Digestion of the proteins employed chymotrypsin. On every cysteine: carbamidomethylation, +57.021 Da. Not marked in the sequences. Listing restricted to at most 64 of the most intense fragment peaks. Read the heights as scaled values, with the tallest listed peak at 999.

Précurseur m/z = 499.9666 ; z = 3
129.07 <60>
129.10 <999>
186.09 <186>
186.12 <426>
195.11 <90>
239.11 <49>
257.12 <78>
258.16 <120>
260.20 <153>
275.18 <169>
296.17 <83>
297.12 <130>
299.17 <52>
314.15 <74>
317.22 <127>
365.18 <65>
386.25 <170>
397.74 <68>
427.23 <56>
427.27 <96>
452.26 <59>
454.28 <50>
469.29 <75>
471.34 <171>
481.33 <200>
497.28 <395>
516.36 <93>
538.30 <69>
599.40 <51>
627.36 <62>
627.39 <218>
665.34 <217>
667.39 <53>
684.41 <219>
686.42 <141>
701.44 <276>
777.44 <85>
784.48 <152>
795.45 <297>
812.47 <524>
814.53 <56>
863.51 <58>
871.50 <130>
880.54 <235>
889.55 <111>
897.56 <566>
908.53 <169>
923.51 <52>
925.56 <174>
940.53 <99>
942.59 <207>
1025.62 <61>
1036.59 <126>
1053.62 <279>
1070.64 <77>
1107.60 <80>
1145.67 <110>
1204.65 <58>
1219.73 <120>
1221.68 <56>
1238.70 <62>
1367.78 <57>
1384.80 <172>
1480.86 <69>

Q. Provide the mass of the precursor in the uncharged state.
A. 1496.878 Da, where the mass equals 3 times (m/z − 1.00728).

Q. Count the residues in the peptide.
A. 13 residues long.

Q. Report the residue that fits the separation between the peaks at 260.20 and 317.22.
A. The difference is 57.02, which corresponds to glycine (G), residue mass 57.02.

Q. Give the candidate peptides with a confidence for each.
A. RTKLQGQIQQGKL [99%]

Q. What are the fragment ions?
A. b2 258.16; y2 260.20; int. LQG 299.17; int. QGQ 314.15; y3 317.22; b3 386.25; b7-18(2+) 397.74; int. LQGQ 427.23; y4-18 427.27; b8-18(2+) 454.28; b4-18 481.33; a5 599.40; b5 627.39; b6-17 667.39; b6 684.41; y6 686.42; a7 784.48; b7-17 795.45; b7 812.47; y8 871.50; a8 897.56; b8-17 908.53; b8 925.56; a9 1025.62; b9-17 1036.59; b9 1053.62; b11-17 1221.68; b11 1238.70

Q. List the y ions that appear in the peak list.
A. y2, y3, y6 and y8.

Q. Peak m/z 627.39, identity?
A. That's b5 at m/z 627.39, in other words the first 5 residues (RTKLQ), charge 1+.

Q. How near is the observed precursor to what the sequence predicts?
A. Error in ppm: -0.5 (calculated m/z 499.9668).

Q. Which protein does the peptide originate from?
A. Mitochondrial import receptor subunit TOM40 homolog (tomm-40, Q18090), residues 109 to 121.